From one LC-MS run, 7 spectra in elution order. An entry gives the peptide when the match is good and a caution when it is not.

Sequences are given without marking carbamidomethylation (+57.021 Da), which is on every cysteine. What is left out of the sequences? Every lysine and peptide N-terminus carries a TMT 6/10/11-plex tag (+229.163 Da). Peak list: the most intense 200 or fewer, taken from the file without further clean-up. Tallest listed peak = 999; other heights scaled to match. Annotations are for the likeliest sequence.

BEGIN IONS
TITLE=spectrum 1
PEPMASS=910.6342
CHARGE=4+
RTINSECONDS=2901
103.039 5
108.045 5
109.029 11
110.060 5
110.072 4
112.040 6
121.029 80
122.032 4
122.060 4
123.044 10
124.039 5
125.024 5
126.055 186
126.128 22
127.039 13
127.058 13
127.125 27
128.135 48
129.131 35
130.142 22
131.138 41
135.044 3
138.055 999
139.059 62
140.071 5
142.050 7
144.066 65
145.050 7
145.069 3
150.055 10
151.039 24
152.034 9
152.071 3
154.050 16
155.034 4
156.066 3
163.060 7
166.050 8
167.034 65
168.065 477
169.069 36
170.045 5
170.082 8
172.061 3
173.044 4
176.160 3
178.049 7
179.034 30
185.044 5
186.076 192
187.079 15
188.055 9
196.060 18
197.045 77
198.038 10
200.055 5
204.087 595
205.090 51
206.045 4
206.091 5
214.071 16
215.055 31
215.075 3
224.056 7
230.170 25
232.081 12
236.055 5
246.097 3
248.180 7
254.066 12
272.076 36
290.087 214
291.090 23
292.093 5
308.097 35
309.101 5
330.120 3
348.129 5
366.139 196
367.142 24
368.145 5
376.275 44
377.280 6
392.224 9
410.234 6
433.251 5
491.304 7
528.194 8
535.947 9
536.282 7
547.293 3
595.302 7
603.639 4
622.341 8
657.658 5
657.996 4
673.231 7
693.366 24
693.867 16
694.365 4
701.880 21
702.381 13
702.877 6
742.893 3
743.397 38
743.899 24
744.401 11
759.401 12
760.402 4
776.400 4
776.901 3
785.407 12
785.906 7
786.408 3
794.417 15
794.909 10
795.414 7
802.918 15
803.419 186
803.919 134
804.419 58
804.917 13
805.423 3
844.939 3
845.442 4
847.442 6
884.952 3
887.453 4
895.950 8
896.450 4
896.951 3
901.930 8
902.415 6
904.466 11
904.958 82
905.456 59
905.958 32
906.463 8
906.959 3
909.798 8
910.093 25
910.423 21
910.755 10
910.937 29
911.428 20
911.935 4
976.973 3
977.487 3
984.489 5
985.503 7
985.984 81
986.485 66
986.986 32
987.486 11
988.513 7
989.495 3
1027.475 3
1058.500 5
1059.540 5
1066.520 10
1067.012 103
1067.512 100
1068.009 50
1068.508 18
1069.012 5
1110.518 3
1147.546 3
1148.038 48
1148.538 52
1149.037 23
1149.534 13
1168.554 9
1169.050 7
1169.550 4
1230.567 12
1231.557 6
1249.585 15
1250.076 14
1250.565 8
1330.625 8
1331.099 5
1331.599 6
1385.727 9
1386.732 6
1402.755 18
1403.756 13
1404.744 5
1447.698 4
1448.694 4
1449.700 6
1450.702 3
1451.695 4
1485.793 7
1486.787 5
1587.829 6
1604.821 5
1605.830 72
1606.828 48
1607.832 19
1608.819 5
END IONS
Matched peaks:
ion	m/z
HexNAc fragment oxonium	138.055
HexNAc oxonium	204.087
HexNAc-2H2O oxonium	168.065
NeuGc-H2O oxonium	290.087
HexHexNAc oxonium	366.139
HexNAc-H2O oxonium	186.076
Y1^2+	803.419
Y1^2+ iso1	803.919
Y4^2+	1067.012
Y4^2+ iso1	1067.512
Y2^2+	904.958
Y3^2+	985.984
Y1	1605.830
Y3^2+ iso1	986.485
HexNAc fragment oxonium	144.066
HexNAc fragment oxonium iso1	139.059
Y2^2+ iso1	905.456
Y1^2+ iso2	804.419
Y5^2+ iso1	1148.538
HexNAc oxonium iso1	205.090
Y4^2+ iso2	1068.009
reporter	128.135
Y5^2+	1148.038
Y1 iso1	1606.828
y1	376.275
reporter	131.138
HexNAc-2H2O oxonium iso1	169.069
NeuGc oxonium	308.097
reporter	129.131
Y3^2+ iso2	986.986
Y2^2+ iso2	905.958
reporter	127.125
whole tag	230.170
HexHexNAc oxonium iso1	367.142
NeuGc-H2O oxonium iso1	291.090
Y5^2+ iso2	1149.037
reporter	126.128
reporter	130.142
Y0^2+	701.880
Y1 iso2	1607.832
Y0	1402.755
Y4^2+ iso3	1068.508
HexNAc-H2O oxonium iso1	187.079
Y1^2+ iso3	804.917
Y0^2+ iso1	702.381
Y5^2+ iso3	1149.534
Y0 iso1	1403.756
y4	759.401
Y3^2+ iso3	987.486
Y2^2+ iso3	906.463
Y0^2+ iso2	702.877
y1 iso1	377.280
HexHexNAc oxonium iso2	368.145
HexNAc oxonium iso2	206.091
NeuGc oxonium iso1	309.101
NeuGc-H2O oxonium iso2	292.093
y4 iso1	760.402
HexNAc fragment oxonium iso1	145.069
Sequence: N[+2236.7623]ATQHMDK, probability 0.90
Monoisotopic mass: 3638.5063 Da
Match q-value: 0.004

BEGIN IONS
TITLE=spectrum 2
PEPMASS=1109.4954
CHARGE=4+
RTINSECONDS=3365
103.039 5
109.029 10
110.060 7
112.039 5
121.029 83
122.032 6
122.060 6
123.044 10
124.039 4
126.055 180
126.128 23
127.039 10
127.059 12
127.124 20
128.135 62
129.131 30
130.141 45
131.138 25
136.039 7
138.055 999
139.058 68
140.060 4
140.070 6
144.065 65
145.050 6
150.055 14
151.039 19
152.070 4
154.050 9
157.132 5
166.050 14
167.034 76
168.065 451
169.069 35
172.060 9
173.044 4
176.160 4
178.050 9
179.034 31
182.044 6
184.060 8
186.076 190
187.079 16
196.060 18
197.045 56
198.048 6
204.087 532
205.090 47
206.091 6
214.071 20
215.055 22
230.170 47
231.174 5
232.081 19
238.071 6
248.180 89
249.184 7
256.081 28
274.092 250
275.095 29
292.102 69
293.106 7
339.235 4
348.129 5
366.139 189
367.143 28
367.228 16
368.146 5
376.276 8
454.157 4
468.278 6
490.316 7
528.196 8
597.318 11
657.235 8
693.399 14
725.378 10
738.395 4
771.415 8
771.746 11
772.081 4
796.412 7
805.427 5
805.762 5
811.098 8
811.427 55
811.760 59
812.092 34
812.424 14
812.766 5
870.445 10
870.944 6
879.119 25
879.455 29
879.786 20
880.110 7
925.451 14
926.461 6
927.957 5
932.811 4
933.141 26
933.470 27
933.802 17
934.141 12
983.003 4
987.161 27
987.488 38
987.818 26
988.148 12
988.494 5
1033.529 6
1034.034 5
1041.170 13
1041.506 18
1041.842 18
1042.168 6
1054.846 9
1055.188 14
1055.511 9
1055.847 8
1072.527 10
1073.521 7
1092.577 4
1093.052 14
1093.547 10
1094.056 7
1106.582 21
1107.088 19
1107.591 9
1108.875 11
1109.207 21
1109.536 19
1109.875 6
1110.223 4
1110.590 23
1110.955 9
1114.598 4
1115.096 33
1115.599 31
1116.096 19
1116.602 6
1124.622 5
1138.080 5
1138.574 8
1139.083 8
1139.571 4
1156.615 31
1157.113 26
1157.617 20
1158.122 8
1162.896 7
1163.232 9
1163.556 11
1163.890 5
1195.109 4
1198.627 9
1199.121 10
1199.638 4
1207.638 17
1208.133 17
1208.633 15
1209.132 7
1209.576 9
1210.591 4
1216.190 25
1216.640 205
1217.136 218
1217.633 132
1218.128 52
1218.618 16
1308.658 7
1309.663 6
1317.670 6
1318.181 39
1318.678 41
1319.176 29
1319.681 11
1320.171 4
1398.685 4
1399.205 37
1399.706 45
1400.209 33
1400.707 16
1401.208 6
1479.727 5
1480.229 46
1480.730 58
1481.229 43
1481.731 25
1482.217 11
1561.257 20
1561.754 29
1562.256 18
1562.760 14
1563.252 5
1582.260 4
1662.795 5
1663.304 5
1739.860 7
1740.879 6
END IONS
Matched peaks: -
Sequence: no confident match

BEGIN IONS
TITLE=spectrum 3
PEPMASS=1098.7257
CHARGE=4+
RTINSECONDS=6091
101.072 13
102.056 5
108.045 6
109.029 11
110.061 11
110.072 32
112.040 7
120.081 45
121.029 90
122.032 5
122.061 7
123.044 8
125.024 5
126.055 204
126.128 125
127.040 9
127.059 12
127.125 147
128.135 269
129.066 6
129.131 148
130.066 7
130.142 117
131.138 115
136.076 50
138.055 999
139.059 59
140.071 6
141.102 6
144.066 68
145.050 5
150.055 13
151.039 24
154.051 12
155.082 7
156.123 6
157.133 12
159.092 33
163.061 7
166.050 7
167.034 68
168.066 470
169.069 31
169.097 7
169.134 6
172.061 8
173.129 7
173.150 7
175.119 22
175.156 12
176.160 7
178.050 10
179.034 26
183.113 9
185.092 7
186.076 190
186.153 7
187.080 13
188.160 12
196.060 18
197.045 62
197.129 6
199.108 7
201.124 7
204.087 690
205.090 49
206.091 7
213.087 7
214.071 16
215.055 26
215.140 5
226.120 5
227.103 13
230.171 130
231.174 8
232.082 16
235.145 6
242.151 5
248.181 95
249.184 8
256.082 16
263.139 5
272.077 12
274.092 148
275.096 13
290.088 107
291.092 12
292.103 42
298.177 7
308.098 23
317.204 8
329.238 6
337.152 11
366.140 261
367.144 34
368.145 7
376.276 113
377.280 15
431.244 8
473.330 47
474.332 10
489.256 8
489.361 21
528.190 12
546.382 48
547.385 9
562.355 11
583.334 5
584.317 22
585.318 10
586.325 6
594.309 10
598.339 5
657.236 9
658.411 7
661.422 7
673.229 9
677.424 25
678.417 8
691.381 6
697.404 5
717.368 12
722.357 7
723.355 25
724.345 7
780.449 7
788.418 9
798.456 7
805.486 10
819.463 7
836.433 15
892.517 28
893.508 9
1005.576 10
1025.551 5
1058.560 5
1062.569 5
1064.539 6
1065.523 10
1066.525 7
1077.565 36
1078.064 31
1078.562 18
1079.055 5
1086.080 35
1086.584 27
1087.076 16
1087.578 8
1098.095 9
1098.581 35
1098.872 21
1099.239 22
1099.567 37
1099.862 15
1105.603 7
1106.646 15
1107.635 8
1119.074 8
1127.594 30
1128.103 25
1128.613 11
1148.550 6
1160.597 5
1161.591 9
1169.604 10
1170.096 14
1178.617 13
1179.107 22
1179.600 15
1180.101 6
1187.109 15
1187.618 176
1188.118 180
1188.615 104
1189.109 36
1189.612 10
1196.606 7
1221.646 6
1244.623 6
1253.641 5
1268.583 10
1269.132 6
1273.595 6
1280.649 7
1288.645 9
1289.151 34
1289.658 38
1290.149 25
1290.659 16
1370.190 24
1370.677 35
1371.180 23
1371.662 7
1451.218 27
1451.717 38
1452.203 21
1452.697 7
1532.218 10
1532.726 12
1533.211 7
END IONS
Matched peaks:
ion	m/z
HexNAc fragment oxonium	138.055
HexNAc oxonium	204.087
HexNAc-2H2O oxonium	168.066
reporter	128.135
HexHexNAc oxonium	366.140
HexNAc-H2O oxonium	186.076
Y1^2+ iso1	1188.118
Y1^2+	1187.618
reporter	129.131
NeuAc-H2O oxonium	274.092
reporter	127.125
whole tag	230.171
reporter	126.128
reporter	130.142
reporter	131.138
y1	376.276
NeuGc-H2O oxonium	290.088
Y1^2+ iso2	1188.615
HexNAc fragment oxonium	144.066
HexNAc fragment oxonium iso1	139.059
imm Y	136.076
HexNAc oxonium iso1	205.090
y3	546.382
NeuAc oxonium	292.103
Y4^2+ iso1	1451.717
Y2^2+ iso1	1289.658
Y1^2+ iso3	1189.109
Y0^2+	1086.080
HexHexNAc oxonium iso1	367.144
Y2^2+	1289.151
HexNAc-2H2O oxonium iso1	169.069
y6	892.517
Y4^2+	1451.218
Y0^2+ iso1	1086.584
y4	677.424
Y2^2+ iso2	1290.149
b4	723.355
Y3^2+	1370.190
NeuGc oxonium	308.098
y2	489.361
Y0^2+ iso2	1087.076
Y2^2+ iso3	1290.659
y8	1106.646
b5	836.433
y1 iso1	377.280
HexNAc-H2O oxonium iso1	187.080
NeuAc-H2O oxonium iso1	275.096
imm Q	101.072
NeuGc-H2O oxonium iso1	291.092
Hex2HexNAc oxonium	528.190
y5	805.486
y3 iso1	547.385
internal-LS-H2O	183.113
whole tag iso1	231.174
Y0^2+ iso3	1087.578
internal-LS	201.124
HexHexNAc oxonium iso2	368.145
internal-LS-CO	173.129
internal-TL-H2O	197.129
imm E	102.056
internal-TL	215.140
Sequence: SNYELN[+2220.7674]DTLSQMGIK, probability 0.90
Monoisotopic mass: 4390.9019 Da
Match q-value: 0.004

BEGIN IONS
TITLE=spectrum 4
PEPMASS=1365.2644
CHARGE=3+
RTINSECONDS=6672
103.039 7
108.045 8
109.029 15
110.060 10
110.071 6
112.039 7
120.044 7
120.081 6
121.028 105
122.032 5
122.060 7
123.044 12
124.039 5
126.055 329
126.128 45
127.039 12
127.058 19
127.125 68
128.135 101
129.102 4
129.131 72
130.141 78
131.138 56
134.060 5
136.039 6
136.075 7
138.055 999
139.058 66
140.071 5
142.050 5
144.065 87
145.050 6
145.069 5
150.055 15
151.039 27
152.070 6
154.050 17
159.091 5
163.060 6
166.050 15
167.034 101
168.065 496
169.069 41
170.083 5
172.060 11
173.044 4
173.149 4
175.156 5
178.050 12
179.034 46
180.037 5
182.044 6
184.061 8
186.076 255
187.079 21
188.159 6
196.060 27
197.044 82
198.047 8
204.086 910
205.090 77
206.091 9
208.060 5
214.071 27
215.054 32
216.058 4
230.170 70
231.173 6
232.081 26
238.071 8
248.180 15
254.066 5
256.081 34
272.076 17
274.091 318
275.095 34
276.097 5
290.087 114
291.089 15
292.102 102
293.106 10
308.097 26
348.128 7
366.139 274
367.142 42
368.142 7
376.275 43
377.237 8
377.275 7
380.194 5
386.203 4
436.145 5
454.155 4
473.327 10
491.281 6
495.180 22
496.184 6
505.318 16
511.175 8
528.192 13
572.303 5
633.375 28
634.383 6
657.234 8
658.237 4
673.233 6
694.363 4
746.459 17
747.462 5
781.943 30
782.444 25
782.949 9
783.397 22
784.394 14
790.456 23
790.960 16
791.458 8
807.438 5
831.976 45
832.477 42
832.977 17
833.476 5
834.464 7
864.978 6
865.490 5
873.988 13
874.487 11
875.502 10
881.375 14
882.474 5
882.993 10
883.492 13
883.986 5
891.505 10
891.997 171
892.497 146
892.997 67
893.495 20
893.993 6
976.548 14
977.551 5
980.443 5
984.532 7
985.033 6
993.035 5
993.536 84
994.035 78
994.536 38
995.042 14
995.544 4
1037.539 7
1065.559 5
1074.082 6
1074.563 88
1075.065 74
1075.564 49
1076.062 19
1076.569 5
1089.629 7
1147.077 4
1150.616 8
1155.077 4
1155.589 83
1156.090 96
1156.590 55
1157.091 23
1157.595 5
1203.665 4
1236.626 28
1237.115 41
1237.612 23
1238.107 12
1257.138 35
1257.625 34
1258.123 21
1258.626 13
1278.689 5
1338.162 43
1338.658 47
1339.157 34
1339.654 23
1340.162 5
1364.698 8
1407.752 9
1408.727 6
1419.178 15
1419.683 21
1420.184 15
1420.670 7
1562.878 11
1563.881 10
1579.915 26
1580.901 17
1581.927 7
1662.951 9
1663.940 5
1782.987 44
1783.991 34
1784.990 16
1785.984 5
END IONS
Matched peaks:
ion	m/z
HexNAc fragment oxonium	138.055
HexNAc oxonium	204.086
HexNAc-2H2O oxonium	168.065
NeuAc-H2O oxonium	274.091
HexHexNAc oxonium	366.139
HexNAc-H2O oxonium	186.076
Y1^2+	891.997
Y1^2+ iso1	892.497
NeuGc-H2O oxonium	290.087
NeuAc oxonium	292.102
reporter	128.135
Y4^2+ iso1	1156.090
Y3^2+	1074.563
HexNAc fragment oxonium	144.065
Y2^2+	993.536
Y4^2+	1155.589
Y2^2+ iso1	994.035
reporter	130.141
HexNAc oxonium iso1	205.090
Y3^2+ iso1	1075.065
reporter	129.131
whole tag	230.170
reporter	127.125
Y1^2+ iso2	892.997
HexNAc fragment oxonium iso1	139.058
reporter	131.138
Y4^2+ iso2	1156.590
Y3^2+ iso2	1075.564
reporter	126.128
Y1	1782.987
y1	376.275
HexHexNAc oxonium iso1	367.142
HexNAc-2H2O oxonium iso1	169.069
Y2^2+ iso2	994.536
Y1 iso1	1783.991
NeuAc-H2O oxonium iso1	275.095
y3	633.375
NeuGc oxonium	308.097
Y0	1579.915
Y4^2+ iso3	1157.091
Y0^2+	790.456
HexNAc-H2O oxonium iso1	187.079
Y1^2+ iso3	893.495
Y3^2+ iso3	1076.062
y4	746.459
Y0^2+ iso1	790.960
y2	505.318
Y1 iso2	1784.990
NeuGc-H2O oxonium iso1	291.089
y6	976.548
Y2^2+ iso3	995.042
Hex2HexNAc oxonium	528.192
NeuAc oxonium iso1	293.106
y5	875.502
HexNAc oxonium iso2	206.091
Y0^2+ iso2	791.458
HexHexNAc oxonium iso2	368.142
y1 iso1	377.275
y3 iso1	634.383
whole tag iso1	231.173
HexNAc fragment oxonium iso1	145.069
Y1 iso3	1785.984
y4 iso1	747.462
NeuAc-H2O oxonium iso2	276.097
y6 iso1	977.551
Sequence: FN[+2511.8628]LTEIQEK isolated at M+2, probability 0.90
Monoisotopic mass: 4090.7651 Da
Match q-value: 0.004

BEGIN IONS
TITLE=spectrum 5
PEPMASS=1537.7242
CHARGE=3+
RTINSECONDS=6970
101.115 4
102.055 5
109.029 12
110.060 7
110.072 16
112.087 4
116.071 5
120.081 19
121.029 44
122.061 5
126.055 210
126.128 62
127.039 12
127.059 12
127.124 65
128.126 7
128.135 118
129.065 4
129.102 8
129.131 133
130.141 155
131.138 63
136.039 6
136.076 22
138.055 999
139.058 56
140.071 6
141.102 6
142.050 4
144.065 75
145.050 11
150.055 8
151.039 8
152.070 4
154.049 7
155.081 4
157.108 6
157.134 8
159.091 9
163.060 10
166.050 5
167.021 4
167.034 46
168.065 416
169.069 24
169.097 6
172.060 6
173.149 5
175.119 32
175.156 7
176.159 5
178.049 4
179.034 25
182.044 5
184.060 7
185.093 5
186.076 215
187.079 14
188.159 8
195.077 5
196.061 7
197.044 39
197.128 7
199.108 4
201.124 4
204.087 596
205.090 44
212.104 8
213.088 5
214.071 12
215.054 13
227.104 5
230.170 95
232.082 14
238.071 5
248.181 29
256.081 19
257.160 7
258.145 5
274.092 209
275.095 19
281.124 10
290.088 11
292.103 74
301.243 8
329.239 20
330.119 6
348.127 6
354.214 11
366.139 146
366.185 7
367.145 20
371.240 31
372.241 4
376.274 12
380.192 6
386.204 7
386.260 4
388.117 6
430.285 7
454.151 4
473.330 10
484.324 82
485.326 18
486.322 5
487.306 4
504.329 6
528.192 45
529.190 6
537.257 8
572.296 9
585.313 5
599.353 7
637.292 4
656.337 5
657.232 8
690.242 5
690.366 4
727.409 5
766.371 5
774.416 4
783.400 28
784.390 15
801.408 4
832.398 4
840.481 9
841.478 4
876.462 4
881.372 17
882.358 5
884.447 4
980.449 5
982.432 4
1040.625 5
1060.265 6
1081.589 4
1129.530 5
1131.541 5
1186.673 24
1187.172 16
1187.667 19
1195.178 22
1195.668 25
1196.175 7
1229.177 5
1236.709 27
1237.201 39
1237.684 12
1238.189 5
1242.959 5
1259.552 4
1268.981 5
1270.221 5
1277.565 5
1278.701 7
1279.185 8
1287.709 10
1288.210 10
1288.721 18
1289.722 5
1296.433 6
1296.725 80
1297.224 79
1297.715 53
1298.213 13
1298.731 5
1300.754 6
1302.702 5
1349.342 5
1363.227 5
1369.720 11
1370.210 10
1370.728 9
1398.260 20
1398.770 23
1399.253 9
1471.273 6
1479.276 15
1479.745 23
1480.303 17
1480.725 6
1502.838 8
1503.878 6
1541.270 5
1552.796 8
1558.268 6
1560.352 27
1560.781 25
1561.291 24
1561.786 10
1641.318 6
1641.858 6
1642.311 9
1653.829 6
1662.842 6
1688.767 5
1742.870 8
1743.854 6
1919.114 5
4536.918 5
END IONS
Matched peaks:
ion	m/z
HexNAc fragment oxonium	138.055
HexNAc oxonium	204.087
HexNAc-2H2O oxonium	168.065
HexNAc-H2O oxonium	186.076
NeuAc-H2O oxonium	274.092
reporter	130.141
HexHexNAc oxonium	366.139
reporter	129.131
reporter	128.135
whole tag	230.170
y4	484.324
Y1^2+	1296.725
Y1^2+ iso1	1297.224
HexNAc fragment oxonium	144.065
NeuAc oxonium	292.103
reporter	127.124
reporter	131.138
reporter	126.128
HexNAc fragment oxonium iso1	139.058
Y1^2+ iso2	1297.715
Hex2HexNAc oxonium	528.192
HexNAc oxonium iso1	205.090
y1	175.119
y3	371.240
HexNAc-2H2O oxonium iso1	169.069
Y2^2+ iso1	1398.770
Y0^2+	1195.178
b1	329.239
HexHexNAc oxonium iso1	367.145
Y2^2+	1398.260
NeuAc-H2O oxonium iso1	275.095
imm F	120.081
y11	1288.721
y4 iso1	485.326
Y3^2+	1479.276
HexNAc-H2O oxonium iso1	187.079
Y1^2+ iso3	1298.213
y3-NH3	354.214
internal-PV	197.128
reporter	128.126
y1-H2O	157.108
imm E	102.055
y11 iso1	1289.722
y3 iso1	372.241
internal-TV	201.124
imm R-NH3	112.087
Sequence: VTNETLTLTFTVLQDIPVR plus an N-glycan near 2222 Da; its composition is open, probability 0.90

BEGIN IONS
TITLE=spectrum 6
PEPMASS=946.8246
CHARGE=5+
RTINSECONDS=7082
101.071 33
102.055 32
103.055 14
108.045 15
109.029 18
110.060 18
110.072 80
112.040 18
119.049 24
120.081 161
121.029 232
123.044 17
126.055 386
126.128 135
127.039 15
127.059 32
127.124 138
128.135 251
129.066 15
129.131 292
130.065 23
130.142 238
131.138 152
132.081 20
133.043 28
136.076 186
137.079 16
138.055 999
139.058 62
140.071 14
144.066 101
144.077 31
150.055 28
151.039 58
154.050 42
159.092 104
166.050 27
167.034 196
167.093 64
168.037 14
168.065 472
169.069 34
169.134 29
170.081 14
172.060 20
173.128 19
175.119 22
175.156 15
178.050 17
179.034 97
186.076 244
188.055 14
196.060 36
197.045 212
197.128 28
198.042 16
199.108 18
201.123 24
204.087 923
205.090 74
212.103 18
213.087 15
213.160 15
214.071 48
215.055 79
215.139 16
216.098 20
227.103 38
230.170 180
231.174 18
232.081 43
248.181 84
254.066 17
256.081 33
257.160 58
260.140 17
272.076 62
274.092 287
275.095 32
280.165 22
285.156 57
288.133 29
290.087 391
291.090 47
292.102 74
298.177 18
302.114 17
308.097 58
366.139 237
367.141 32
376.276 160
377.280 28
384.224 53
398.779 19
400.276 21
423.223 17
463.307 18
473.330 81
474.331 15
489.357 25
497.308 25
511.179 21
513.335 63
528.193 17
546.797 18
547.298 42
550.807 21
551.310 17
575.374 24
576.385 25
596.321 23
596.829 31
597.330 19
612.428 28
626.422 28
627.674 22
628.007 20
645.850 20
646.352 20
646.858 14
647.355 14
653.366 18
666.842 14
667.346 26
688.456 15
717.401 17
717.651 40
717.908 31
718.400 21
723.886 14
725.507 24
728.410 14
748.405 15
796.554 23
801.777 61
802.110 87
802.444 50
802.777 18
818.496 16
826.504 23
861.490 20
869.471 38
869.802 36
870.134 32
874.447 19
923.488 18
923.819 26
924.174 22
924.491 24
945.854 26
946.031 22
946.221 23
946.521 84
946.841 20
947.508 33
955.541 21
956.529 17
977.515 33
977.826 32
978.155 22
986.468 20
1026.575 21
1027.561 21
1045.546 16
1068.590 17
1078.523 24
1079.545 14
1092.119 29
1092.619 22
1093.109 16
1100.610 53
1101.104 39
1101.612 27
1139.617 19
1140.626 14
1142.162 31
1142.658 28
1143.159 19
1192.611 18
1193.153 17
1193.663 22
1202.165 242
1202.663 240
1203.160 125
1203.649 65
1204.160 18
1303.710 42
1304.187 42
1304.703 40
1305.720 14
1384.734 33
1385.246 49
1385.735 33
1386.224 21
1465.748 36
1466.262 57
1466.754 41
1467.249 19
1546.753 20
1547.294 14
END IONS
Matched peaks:
ion	m/z
HexNAc fragment oxonium	138.055
HexNAc oxonium	204.087
HexNAc-2H2O oxonium	168.065
NeuGc-H2O oxonium	290.087
reporter	129.131
NeuAc-H2O oxonium	274.092
reporter	128.135
HexNAc-H2O oxonium	186.076
Y1^2+	1202.165
Y1^2+ iso1	1202.663
reporter	130.142
HexHexNAc oxonium	366.139
whole tag	230.170
imm F	120.081
y1	376.276
reporter	131.138
reporter	127.124
reporter	126.128
Y1^2+ iso2	1203.160
HexNAc fragment oxonium	144.066
Y1^3+ iso1	802.110
imm H	110.072
HexNAc oxonium iso1	205.090
NeuAc oxonium	292.102
y2	513.335
HexNAc fragment oxonium iso1	139.058
Y1^3+	801.777
NeuGc oxonium	308.097
Y0^2+	1100.610
Y1^3+ iso2	802.444
Y3^2+ iso1	1385.246
NeuGc-H2O oxonium iso1	291.090
Y2^2+	1303.710
Y0^2+ iso1	1101.104
Y2^3+	869.471
Y4^2+	1465.748
Y2^3+ iso1	869.802
HexNAc-2H2O oxonium iso1	169.069
Y4^3+	977.515
Y3^2+	1384.734
HexHexNAc oxonium iso1	367.141
imm E	102.055
NeuAc-H2O oxonium iso1	275.095
Y2^3+ iso2	870.134
y1 iso1	377.280
internal-LT-H2O	197.128
y3	626.422
Y0^2+ iso2	1101.612
y5	826.504
b5	718.400
y7	1026.575
y6	955.541
Y0^4+	550.807
b2	400.276
whole tag iso1	231.174
Y1^3+ iso3	802.777
internal-LT	215.139
Sequence: GLGFN[+2527.8577]LTELAEAEIHK isolated at M+2, probability 0.90
Monoisotopic mass: 4727.0882 Da
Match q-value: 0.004

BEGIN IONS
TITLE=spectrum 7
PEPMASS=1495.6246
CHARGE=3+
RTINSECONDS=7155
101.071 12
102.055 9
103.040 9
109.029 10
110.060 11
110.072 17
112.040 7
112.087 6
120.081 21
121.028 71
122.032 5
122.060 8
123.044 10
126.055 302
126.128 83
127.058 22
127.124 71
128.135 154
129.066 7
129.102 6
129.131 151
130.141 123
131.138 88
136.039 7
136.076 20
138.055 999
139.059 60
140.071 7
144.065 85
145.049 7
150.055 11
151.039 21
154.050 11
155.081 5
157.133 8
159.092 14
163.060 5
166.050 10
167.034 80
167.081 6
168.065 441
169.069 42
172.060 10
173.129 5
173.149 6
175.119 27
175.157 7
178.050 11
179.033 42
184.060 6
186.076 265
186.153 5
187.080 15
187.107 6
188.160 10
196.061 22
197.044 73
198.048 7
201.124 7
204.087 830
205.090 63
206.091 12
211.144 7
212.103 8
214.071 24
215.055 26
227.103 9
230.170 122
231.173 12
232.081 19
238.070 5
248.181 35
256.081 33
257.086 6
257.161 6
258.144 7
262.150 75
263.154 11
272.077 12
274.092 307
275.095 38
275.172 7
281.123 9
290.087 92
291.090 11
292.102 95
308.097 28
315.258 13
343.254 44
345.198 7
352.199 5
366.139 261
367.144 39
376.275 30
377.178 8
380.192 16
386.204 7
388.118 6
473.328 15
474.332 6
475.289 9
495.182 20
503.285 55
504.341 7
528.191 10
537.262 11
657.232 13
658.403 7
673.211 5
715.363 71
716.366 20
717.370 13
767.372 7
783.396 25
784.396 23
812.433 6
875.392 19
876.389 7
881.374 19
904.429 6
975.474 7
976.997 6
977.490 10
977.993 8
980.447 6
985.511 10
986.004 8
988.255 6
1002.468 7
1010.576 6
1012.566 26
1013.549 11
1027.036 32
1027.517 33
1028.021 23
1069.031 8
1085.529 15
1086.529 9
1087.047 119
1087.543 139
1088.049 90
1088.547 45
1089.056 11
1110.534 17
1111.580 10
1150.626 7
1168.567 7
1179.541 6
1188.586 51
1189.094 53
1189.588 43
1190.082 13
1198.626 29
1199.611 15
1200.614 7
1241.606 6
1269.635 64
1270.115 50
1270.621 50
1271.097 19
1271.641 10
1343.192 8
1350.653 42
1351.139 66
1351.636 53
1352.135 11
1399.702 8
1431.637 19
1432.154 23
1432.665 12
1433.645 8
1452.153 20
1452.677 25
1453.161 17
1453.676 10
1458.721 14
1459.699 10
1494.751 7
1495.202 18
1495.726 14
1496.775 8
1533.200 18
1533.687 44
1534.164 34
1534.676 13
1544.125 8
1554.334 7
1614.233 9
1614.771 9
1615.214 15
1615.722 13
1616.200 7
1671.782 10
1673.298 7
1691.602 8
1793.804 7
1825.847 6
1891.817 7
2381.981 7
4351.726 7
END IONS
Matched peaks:
ion	m/z
HexNAc fragment oxonium	138.055
HexNAc oxonium	204.087
HexNAc-2H2O oxonium	168.065
HexNAc-H2O oxonium	186.076
HexHexNAc oxonium	366.139
reporter	128.135
reporter	129.131
Y1^2+ iso1	1087.543
reporter	130.141
whole tag	230.170
Y1^2+	1087.047
Y1^2+ iso2	1088.049
reporter	131.138
HexNAc fragment oxonium	144.065
reporter	126.128
y2	262.150
b4	715.363
reporter	127.124
HexNAc oxonium iso1	205.090
HexNAc fragment oxonium iso1	139.059
b2	503.285
Y2^2+ iso1	1189.094
Y2^2+	1188.586
Y1^2+ iso3	1088.547
b1	343.254
Y2^2+ iso2	1189.588
HexNAc-2H2O oxonium iso1	169.069
HexHexNAc oxonium iso1	367.144
b8	1198.626
y1	175.119
b4 iso1	716.366
b5	875.392
HexNAc-H2O oxonium iso1	187.080
b7	1085.529
Y2^2+ iso3	1190.082
a1	315.258
b4 iso2	717.370
whole tag iso1	231.173
y2 iso1	263.154
Y0^2+	985.511
b7 iso1	1086.529
b5 iso1	876.389
internal-PL	211.144
imm R-NH3	112.087
Sequence: LCPDCPLLAPLNDSR with an N-glycan of about 2515 Da, composition not settled, probability 0.90

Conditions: Biological source: Bos taurus. Sample conditions: material: serum. Digestion protease: trypsin. Instrument | Q Exactive.